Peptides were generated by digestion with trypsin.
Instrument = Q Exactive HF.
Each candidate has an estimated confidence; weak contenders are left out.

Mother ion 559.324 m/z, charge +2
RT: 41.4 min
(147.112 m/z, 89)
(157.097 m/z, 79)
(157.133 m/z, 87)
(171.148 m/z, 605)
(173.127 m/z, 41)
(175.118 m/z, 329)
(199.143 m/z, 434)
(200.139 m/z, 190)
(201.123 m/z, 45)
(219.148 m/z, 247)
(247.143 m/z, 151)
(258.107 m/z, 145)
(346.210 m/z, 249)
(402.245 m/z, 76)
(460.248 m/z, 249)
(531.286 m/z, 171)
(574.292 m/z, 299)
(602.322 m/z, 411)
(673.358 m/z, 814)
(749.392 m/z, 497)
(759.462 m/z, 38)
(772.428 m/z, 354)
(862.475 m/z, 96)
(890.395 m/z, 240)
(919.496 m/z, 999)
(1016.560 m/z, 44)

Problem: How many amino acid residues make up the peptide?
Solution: It has 10 residues.

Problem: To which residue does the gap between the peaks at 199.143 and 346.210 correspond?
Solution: The spacing of 147.067 matches phenylalanine (F), whose residue mass is 147.068.

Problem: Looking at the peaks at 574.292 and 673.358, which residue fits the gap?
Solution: The spacing of 99.066 matches valine (V), whose residue mass is 99.068.

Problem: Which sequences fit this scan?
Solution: VVFVVNPTSR - 99%

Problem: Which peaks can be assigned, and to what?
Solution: 171.148 (a2+), 175.118 (y1+), 199.143 (b2+), 219.148 (int. VF-CO), 247.143 (int. VF), 346.210 (b3+), 460.248 (y4+), 574.292 (y5+), 673.358 (y6+), 772.428 (y7+), 919.496 (y8+)

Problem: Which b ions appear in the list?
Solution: b2 and b3.

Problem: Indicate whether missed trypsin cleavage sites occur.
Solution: Missed cleavages: none.

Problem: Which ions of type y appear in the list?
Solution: y1, y4, y5, y6, y7 and y8.